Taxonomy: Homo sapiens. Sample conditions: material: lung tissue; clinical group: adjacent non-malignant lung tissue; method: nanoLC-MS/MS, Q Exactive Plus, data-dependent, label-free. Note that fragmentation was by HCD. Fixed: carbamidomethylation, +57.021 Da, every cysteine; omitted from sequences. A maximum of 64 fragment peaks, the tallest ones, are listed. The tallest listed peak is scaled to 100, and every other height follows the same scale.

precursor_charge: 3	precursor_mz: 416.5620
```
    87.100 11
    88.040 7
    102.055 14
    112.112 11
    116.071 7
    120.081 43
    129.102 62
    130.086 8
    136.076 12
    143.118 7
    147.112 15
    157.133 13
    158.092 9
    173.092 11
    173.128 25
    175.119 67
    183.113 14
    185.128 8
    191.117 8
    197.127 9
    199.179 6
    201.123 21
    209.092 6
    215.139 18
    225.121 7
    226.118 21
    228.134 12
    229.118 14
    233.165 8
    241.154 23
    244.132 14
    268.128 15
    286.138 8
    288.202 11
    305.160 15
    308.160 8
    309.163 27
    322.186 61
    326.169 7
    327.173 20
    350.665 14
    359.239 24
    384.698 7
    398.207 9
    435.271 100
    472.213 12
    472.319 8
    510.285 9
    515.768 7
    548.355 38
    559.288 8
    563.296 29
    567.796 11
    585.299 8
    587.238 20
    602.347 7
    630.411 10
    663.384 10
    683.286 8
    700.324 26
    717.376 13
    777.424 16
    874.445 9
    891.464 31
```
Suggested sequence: LDKNNDLLFR
Chance of being right: 75%
Lower-ranked matches: IDKNNDLLFR, 20%
The sequence fits with Ile and with Leu.
Neutral mass: 1246.664 Da
Peaks accounted for (best match): 175.119 -> y1, 322.186 -> y2, 435.271 -> y3, 548.355 -> y4, 663.384 -> y5, 777.424 -> y6, 891.464 -> y7, 510.285 -> y8^2, 567.796 -> y9^2, 229.118 -> b2, 585.299 -> b5, 700.324 -> b6, 350.665 -> b6^2, 158.092 -> y1-NH3, 305.160 -> y2-NH3, 874.445 -> y7-NH3, 559.288 -> y9-NH3^2, 398.207 -> b7-H2O^2, 201.123 -> a2, 472.213 -> int. DKNN, 88.040 -> immonium D, 120.081 -> immonium F